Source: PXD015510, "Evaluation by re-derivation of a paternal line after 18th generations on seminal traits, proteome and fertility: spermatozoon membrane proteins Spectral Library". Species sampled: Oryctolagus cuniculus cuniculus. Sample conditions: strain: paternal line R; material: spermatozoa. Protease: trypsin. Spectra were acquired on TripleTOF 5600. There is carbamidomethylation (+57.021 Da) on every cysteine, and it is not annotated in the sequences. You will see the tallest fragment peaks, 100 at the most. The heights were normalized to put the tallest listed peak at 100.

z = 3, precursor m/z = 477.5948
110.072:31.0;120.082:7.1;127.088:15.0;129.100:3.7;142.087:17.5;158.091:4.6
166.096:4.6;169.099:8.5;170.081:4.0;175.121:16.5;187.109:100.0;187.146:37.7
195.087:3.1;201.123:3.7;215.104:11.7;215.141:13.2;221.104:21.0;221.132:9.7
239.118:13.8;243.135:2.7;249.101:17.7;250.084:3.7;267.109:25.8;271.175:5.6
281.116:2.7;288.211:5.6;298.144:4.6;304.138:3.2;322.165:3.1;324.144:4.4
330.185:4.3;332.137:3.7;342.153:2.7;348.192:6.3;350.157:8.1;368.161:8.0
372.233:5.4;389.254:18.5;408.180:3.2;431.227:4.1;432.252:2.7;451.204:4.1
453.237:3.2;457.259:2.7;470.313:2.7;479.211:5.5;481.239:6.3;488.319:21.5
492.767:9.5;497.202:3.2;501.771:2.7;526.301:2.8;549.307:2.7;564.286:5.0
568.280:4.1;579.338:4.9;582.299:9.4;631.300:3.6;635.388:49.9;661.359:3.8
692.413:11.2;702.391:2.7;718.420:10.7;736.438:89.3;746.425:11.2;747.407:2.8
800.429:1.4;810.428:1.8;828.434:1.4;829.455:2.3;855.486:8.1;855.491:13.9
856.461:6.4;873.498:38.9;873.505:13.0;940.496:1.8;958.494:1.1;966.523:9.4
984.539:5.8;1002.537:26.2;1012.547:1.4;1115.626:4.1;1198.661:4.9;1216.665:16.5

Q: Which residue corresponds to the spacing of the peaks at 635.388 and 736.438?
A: The residue mass of threonine (T) is 101.048, which matches the gap of 101.050.

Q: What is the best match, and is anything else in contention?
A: DVTLEHTFVTLR (confidence 99%)

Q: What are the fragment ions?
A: imm H at 110.07, imm F at 120.08, y1-NH3 at 158.09, y1 at 175.12, a2 at 187.11, int. TL-CO at 187.15, int. VT at 201.12, b2 at 215.10, int. TL at 215.14, int. LE at 243.14, int. EH-H2O at 249.10, int. EH at 267.11, y2-NH3 at 271.18, b3-H2O at 298.14, int. TFV-H2O at 330.19, int. TFV at 348.19, int. EHT at 368.16, y3 at 389.25, y4-H2O at 470.31, int. TLEH at 481.24, y4 at 488.32, y8-H2O++ at 492.77, y8++ at 501.77, y9-H2O++ at 549.31, y5 at 635.39, y6-H2O at 718.42, y6 at 736.44, y7-H2O at 855.49, y7-NH3 at 856.46, y7 at 873.50, y8-H2O at 984.54, y8 at 1002.54, y9 at 1115.63, y10-H2O at 1198.66, y10 at 1216.67

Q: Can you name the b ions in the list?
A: b2.

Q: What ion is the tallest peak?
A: Peak m/z 187.109 -> a2: the first 2 residues (DV), charge 1+, minus CO.

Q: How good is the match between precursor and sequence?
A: The theoretical value, m/z 477.5928, yields a relative error of +4.2 ppm.